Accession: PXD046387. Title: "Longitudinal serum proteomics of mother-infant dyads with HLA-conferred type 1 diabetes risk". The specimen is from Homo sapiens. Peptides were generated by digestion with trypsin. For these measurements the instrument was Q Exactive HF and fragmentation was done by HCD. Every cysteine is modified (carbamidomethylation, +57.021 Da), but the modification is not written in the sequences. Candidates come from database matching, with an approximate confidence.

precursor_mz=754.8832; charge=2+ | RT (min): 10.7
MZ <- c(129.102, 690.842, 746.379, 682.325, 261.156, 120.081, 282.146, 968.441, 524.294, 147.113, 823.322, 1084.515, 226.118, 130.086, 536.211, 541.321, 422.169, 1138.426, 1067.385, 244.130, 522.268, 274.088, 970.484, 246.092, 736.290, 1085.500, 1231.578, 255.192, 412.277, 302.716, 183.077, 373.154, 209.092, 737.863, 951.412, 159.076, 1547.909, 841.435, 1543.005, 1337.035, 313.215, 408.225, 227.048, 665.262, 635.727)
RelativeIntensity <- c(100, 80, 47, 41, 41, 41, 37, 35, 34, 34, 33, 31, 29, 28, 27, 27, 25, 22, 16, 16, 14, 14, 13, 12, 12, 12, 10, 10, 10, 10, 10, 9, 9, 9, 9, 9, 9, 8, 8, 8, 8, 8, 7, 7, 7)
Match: RRVEPYGENFNK
Match confidence: 99%
Modified residues: none
Precursor mass error: -0.9 ppm
Explained intensity: 50%
Protein's organism: Homo sapiens
Fragment annotation: 120.081 (F immonium); 129.102 (y1-H2O); 130.086 (y1-NH3); 147.113 (y1); 244.130 (y2-NH3); 261.156 (y2); 408.225 (y3); 412.277 (b3); 522.268 (y4); 524.294 (b4-NH3); 541.321 (b4); 746.379 (precursor-NH3^2); 841.435 (b7-NH3); 968.441 (y8); 970.484 (b8-NH3); 1084.515 (b9-NH3); 1231.578 (b10-NH3)